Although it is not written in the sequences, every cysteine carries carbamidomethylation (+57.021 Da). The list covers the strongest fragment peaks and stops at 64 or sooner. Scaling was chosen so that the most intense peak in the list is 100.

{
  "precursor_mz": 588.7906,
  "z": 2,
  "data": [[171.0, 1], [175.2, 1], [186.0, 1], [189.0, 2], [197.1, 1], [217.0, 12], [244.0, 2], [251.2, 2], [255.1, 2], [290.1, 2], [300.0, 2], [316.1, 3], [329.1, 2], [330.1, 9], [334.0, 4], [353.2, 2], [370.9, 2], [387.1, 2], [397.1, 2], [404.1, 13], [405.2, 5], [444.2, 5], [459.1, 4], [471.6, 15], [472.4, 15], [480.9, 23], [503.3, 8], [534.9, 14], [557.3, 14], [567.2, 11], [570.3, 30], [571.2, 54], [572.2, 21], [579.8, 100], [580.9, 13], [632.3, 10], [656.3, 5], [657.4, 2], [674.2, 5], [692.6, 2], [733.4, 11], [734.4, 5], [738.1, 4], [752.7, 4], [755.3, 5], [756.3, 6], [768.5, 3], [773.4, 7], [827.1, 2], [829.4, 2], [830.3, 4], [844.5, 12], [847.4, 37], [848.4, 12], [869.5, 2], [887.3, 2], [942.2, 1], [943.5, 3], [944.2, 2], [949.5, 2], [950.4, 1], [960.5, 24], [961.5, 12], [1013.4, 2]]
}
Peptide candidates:
#1 SEINTEVNE(me)K, probability 90%
Elemental formula: C48H81N13O21
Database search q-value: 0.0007
Protein match: Centrosomal protein of 97 kDa (CEP97, Q8IW35)
Protein's organism: Homo sapiens
Neutral mass: 1175.567 Da
Assignments: [(290.1, "y2"), (404.1, "y3"), (503.3, "y4"), (632.3, "y5"), (733.4, "y6"), (847.4, "y7"), (960.5, "y8"), (480.9, "y8^2"), (217.0, "b2"), (330.1, "b3"), (444.2, "b4"), (674.2, "b6"), (773.4, "b7"), (887.3, "b8"), (829.4, "y7-H2O"), (830.3, "y7-NH3"), (943.5, "y8-NH3"), (656.3, "b6-H2O"), (755.3, "b7-H2O"), (756.3, "b7-NH3"), (869.5, "b8-H2O"), (1013.4, "b9-NH3"), (189.0, "a2"), (579.8, "precursor-H2O^2"), (405.2, "y3 isotope"), (734.4, "y6 isotope"), (848.4, "y7 isotope"), (961.5, "y8 isotope")]

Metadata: organism=Homo sapiens. The study asks how the paralogous pseudokinases NRBP1 and NRBP2 regulate LINE1 retrotransposition. Endogenous NRBP1/2 was immunoprecipitated from MCF-7 cells with an antibody recognising both proteins and compared with a normal rabbit IgG control, in three replicates, to define the interactome. Peptides were generated by digestion with trypsin. Expect fragment mass errors of up to 0.5 m/z.